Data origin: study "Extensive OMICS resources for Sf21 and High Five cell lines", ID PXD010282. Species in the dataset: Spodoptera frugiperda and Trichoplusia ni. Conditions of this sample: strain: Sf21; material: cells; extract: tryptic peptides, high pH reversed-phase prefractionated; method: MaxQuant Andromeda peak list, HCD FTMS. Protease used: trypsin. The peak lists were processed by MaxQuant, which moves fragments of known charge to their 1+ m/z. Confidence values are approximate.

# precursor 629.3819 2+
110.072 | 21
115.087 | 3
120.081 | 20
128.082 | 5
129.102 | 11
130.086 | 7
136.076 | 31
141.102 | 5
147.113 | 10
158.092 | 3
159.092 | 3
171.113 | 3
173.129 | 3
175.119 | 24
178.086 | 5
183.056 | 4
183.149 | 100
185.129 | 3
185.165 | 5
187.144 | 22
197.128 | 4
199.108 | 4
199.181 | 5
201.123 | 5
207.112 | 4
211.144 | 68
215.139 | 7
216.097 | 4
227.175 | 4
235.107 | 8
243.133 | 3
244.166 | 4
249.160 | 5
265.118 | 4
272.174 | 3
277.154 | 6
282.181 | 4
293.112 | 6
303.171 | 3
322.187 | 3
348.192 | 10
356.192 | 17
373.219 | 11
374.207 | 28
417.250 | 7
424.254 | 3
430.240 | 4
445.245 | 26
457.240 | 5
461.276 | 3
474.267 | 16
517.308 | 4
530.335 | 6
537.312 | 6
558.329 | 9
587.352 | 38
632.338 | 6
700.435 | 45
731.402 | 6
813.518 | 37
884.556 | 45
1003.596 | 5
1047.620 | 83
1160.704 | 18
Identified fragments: {"y1": 175.119, "y3": 373.219, "y4": 474.267, "y5": 587.352, "y6": 700.435, "y7": 813.518, "y8": 884.556, "y9": 1047.620, "y10": 1160.704, "b2": 211.144, "b3": 374.207, "b4": 445.245, "b5": 558.329, "y1-17": 158.092, "y4-17": 457.240, "a2": 183.149, "a4": 417.250, "a5": 530.335, "int TP-28": 171.113, "int AL": 185.129, "int LT-28": 187.144, "int LT-18": 197.128, "int TP": 199.108, "int LI-28": 199.181, "int YA-28": 207.112, "int LT": 215.139, "int LI": 227.175, "int YA": 235.107, "int LY-28": 249.160, "int LY": 277.154, "int LYA": 348.192, "int LYAL": 461.276, "imm(Y)": 136.076}
First choice: PLYALILTPTR
Assignment confidence: about even
Other candidates: PLYALIITPTR - about even
The sequence fits with Ile and with Leu.